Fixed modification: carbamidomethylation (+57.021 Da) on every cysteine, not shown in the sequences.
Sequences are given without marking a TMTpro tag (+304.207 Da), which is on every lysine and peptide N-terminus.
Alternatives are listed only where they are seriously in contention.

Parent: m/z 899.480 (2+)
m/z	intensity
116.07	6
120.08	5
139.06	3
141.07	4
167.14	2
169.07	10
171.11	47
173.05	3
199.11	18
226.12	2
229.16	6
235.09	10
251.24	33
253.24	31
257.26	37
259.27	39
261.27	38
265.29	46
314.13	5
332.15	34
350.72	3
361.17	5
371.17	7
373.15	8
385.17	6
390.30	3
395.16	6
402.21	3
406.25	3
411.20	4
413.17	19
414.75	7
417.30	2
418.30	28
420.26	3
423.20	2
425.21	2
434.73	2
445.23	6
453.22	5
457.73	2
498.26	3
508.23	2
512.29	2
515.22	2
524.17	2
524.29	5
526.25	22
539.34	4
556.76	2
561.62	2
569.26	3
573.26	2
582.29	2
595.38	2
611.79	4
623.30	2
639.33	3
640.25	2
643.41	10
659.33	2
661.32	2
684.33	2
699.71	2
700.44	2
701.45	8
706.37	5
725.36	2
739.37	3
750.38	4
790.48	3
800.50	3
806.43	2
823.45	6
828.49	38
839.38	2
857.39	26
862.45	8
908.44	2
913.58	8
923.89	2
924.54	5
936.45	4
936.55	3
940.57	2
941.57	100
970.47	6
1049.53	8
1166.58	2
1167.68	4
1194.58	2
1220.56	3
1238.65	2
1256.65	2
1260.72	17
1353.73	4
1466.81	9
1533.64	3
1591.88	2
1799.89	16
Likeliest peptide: LPQGQLPEGELPTD (confidence 99%)
Modifications: only the fixed ones
Matched intensity: 38%
Backbone bonds with an ion: 9 of 13
Specificity: one end was not made by the enzyme
Order taken from the database: P2-Q3, P7-E8, G9-E10, T13-D14
Assignments:
y2	235.09
y3	332.15
y4	445.23
y8	857.39
y9	970.47
b1	418.30
b3	643.41
b4	700.44
b5	828.49
b6	941.57
b8	1167.68
b10	1353.73
b11	1466.81
y3-H2O	314.13
y8-H2O	839.38
b6-NH3	924.54
a1	390.30
a5	800.50
a6	913.58
internal-PEGE	413.17
internal-PEGEL	526.25
internal-PEGELP	623.30

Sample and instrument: The analysed material came from Cricetulus griseus. The sample: run type: fraction series; strain: CHO-K1 GS; material: cells; extract: tryptic peptides, high pH reversed-phase fraction; fraction: fraction 1. Proteins were digested with trypsin. The instrument in this experiment was timsTOF Pro.